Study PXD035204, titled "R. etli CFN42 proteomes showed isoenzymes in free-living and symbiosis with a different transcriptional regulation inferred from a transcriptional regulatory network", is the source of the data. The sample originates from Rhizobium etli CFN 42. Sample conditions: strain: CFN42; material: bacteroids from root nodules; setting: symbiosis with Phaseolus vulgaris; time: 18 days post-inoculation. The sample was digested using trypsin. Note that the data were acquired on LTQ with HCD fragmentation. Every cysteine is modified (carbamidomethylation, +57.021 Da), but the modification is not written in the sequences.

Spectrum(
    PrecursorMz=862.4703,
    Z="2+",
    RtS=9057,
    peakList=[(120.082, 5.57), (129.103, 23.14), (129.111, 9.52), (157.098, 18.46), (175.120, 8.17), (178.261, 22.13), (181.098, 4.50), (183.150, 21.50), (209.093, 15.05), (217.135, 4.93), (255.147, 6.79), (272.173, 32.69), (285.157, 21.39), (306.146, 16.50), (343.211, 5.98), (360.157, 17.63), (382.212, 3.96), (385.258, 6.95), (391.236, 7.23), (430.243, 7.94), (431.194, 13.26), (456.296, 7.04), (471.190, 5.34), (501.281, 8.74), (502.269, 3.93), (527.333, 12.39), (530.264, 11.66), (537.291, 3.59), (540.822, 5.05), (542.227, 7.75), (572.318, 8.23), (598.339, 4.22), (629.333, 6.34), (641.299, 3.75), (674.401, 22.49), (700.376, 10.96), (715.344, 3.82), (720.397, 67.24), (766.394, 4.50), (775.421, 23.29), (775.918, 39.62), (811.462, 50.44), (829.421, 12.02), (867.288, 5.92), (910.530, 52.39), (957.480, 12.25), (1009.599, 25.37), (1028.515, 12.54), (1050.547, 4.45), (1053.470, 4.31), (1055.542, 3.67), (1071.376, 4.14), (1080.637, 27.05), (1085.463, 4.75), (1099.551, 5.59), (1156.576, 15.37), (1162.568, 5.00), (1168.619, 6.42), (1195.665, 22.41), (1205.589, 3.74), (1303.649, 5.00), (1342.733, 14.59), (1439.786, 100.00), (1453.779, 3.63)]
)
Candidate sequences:
1) GVQPFDAVVHFAAIPR (confidence 99%)
PTMs: none | Explained intensity: 70% | Backbone bonds with an ion: 14 of 15 | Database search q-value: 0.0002 | Source protein: Pprobable nucleoside-diphosphate-sugar epimerase protein (RHE_CH01659, Q2K9N1) | Protein positions: 73-88 | Species: Rhizobium etli | Residues the ladder does not order: G1-V2
Fragment ions: [(120.082, "F immonium"), (129.103, "a2"), (157.098, "b2"), (175.120, "y1"), (255.147, "y2-17"), (272.173, "y2"), (285.157, "b3"), (360.157, "int(PFD)"), (382.212, "b4"), (385.258, "y3"), (431.194, "int(PFDA)"), (456.296, "y4"), (527.333, "y5"), (530.264, "int(PFDAV)"), (540.822, "y10^2+"), (598.339, "y11^2+"), (629.333, "int(PFDAVV)"), (674.401, "y6"), (715.344, "b7"), (720.397, "y13^2+"), (775.421, "b15^2+"), (775.918, "y14-17^2+"), (811.462, "y7"), (910.530, "y8"), (1009.599, "y9"), (1050.547, "b10"), (1080.637, "y10"), (1195.665, "y11"), (1342.733, "y12"), (1439.786, "y13")]